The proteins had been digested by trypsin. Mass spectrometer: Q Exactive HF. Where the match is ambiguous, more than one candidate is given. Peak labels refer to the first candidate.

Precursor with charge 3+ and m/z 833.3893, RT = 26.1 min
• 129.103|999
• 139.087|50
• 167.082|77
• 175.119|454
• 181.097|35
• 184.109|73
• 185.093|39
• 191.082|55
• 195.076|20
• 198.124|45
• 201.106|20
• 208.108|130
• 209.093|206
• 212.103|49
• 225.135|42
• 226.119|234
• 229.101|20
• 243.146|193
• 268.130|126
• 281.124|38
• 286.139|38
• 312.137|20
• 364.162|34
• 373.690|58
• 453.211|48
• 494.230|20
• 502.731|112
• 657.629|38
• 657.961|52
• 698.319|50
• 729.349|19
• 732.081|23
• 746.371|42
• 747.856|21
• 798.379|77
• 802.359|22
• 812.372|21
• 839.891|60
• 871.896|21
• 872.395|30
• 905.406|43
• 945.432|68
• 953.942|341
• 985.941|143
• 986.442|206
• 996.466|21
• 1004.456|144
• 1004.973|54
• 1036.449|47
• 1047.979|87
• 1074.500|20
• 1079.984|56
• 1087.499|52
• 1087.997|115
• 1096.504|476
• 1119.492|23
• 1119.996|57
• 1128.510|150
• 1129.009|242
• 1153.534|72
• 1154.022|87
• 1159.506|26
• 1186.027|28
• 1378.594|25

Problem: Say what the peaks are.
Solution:
- 167.082: internal PS-H2O
- 175.119: y1
- 184.109: internal NP-CO
- 185.093: internal PS
- 201.106: internal PM-CO
- 212.103: internal NP
- 225.135: b2-H2O
- 226.119: b2-NH3
- 229.101: internal PM
- 243.146: b2
- 268.130: internal PST-H2O
- 286.139: internal PST
- 373.690: y5²⁺
- 453.211: y3
- 502.731: b9²⁺
- 698.319: y10²⁺
- 729.349: y5-NH3
- 746.371: y5
- 747.856: b13²⁺
- 798.379: y12²⁺
- 812.372: b14²⁺
- 839.891: y13-CH4SO²⁺
- 871.896: y13²⁺
- 872.395: y13²⁺ isotope
- 945.432: b16²⁺
- 953.942: y15-CH4SO²⁺
- 985.941: y15²⁺
- 986.442: b9-H2O
- 1004.456: b9
- 1047.979: y17-CH4SO²⁺
- 1079.984: y17²⁺
- 1096.504: b18-NH3²⁺
- 1119.492: y8
- 1119.996: y18-NH3²⁺
- 1128.510: y18²⁺
- 1129.009: y18²⁺ isotope
- 1378.594: y10-NH3

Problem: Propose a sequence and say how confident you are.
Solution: KNPSTPMM(ox)TVYLDEEHRYDR
How sure: 0.90
Lower-ranked matches: KNPSTPM(ox)MTVYLDEEHRYDR (confidence 0.10)

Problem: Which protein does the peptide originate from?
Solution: DNA-directed RNA polymerase subunit Rpo1C (rpo1C, Q8U0M5), residues 111 to 130.

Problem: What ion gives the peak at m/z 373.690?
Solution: That peak, m/z 373.690, is y5²⁺: the last 5 residues (HRYDR), charge 2+.